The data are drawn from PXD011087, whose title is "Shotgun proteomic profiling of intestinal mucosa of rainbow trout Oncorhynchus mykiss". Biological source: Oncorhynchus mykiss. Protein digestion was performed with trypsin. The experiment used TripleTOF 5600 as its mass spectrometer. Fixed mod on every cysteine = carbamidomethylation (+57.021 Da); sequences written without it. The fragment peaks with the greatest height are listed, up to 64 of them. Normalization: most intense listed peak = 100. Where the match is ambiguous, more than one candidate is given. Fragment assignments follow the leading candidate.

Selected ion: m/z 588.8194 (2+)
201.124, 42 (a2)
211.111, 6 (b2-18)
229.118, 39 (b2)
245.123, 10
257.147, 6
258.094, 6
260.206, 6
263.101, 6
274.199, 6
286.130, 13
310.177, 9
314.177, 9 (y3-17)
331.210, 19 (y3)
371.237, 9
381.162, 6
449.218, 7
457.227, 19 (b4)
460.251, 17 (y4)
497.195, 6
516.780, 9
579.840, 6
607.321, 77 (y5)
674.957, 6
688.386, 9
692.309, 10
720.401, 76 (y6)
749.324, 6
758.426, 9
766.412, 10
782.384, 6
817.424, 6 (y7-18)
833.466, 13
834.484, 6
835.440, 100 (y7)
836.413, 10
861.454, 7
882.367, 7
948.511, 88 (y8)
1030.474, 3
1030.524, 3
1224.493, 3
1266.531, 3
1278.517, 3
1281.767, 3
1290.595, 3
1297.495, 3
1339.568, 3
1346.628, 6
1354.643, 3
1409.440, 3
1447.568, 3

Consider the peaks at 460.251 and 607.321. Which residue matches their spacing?
Observed difference: 147.070. Matching residue: phenylalanine (F). Residue mass: 147.068.

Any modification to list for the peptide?
Modifications to report: none.

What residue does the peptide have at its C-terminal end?
Arginine, i.e. R.

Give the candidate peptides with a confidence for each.
1. EVIDIFEGVR	0.99

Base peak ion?
The peak at m/z 835.440 comes from y7, that is, the last 7 residues (DIFEGVR), charge 1+.

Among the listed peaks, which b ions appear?
b2 and b4.

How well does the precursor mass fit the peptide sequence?
That is an error of +4.8 ppm, since the calculated m/z is 588.8166.